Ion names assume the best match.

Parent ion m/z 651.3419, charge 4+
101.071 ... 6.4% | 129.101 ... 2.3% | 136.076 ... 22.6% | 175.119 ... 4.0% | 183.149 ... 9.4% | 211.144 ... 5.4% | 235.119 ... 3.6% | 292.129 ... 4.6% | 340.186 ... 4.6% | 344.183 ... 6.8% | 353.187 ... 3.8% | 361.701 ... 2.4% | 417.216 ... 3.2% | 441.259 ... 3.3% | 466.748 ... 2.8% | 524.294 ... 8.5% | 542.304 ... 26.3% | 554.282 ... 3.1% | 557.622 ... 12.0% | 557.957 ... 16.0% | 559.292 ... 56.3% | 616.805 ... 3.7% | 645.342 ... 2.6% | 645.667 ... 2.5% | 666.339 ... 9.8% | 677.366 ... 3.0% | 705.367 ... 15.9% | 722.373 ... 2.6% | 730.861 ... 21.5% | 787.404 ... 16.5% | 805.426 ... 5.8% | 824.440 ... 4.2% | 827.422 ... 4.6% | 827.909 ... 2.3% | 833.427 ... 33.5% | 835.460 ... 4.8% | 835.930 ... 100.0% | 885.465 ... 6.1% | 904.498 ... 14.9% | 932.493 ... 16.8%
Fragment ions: y1 +R at 175.119, y10 2+ at 559.292, y11 2+ +D at 616.805, y12 2+ +V at 666.339, y13 2+ +E at 730.861, y14 2+ +L at 787.404, y15 2+ +P at 835.930, y15 3+ at 557.622, y16 2+ +V at 885.465, b5 at 441.259, b6 +T at 542.304, b7 +Y at 705.367, b7 2+ at 353.187, b8 +Q at 833.427, b8 2+ at 417.216, b9 +V at 932.493, b9 2+ at 466.748, b6-H2O at 524.294, b7-H2O 2+ at 344.183, b13-NH3 2+ at 677.366, a8 at 805.426, a9 at 904.498, PL-CO internal at 183.149, PL internal at 211.144, YQ internal at 292.129, PLE internal at 340.186, PLEVD internal at 554.282, Q immonium at 101.071, Y immonium at 136.076, y15 3+ M+1 at 557.957
First choice: RVGGATYQVPLEVDPARSESLAMR
Confidence: 0.99
Modifications: none
Calculated monoisotopic mass: 2601.3333 Da
Intensity explained: 93%
Backbone bonds with an ion: 11 of 23
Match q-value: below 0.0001
Protein: Small ribosomal subunit protein uS7 (rpsG, B2UMU3)
Position in protein: 80-103
Taxon: Akkermansia muciniphila
Residues the ladder does not order: R1-A5, P15-M23

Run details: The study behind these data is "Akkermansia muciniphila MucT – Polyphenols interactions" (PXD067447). Organism: Akkermansia muciniphila ATCC BAA-835. Conditions of this sample: strain: MucT (ATCC BAA-835); material: cells; medium: basal medium; treatment: vehicle control; time: 21 h. The protease here was trypsin. Spectra were acquired by HCD fragmentation; the instrument was Orbitrap Exploris 480.